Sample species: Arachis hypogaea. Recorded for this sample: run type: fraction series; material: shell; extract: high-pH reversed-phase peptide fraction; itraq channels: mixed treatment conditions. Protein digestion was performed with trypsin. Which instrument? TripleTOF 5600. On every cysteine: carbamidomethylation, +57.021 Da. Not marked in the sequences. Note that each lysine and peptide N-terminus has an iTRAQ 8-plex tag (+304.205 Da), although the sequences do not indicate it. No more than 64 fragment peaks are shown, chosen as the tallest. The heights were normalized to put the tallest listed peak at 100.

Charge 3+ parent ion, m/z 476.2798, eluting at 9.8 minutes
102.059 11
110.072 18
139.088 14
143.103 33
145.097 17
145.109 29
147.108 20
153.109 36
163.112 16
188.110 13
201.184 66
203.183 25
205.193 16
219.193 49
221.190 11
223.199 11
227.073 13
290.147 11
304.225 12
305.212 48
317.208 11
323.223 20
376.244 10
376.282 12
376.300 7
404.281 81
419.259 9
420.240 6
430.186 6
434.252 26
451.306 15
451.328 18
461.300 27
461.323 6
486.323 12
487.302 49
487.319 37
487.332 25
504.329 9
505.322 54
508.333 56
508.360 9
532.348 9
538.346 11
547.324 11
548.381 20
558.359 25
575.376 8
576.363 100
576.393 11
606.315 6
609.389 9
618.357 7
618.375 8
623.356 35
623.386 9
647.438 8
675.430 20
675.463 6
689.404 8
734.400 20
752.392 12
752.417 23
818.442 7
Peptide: VTAVEDGK
Chance of being right: 0.99
Modified residues: only the fixed ones; Calculated monoisotopic mass: 1425.8289 Da; Error: -7.9 ppm; Share of listed intensity explained: 40%; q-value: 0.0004; Observed mass: 1425.818 Da; Order not shown by the fragments: G7-K8
Marked peaks: 576.36 = b3, 404.28 = b1, 508.33 = y2, 505.32 = b2, 305.21 = tag ion, 487.32 = b2-H2O, 623.36 = y3, 558.36 = b3-H2O, 752.42 = y4, 734.40 = y4-H2O, 548.38 = a3, 675.43 = b4, 376.28 = a1, 647.44 = a4